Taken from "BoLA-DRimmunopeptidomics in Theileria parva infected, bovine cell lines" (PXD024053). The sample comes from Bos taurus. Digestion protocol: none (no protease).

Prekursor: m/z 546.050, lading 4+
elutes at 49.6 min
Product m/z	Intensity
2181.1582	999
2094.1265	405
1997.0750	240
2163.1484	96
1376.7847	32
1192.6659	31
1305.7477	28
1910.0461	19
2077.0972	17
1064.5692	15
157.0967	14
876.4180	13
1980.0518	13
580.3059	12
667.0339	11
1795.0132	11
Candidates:
- SPSDRVYALKDKLQYELR | firm
Mods: none
Molecular formula: C97H157N27O30
Calculated mass: 2180.1590 Da
Intensity explained: 95%
Backbone bonds with an ion: 9 of 17
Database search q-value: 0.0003
Taxon: Bos taurus
Residues the ladder does not order: R5-Y7, D11-Q14, Y15-R18
Assigned peaks: y4 580.3059; y8 1064.5692; y9 1192.6659; y10 1305.7477; y11 1376.7847; y14 1795.0132; y15 1910.0461; y16 1997.0750; y17 2094.1265; b8 876.4180; y16-NH3 1980.0518; y17-NH3 2077.0972; a2 157.0967; precursor 2181.1582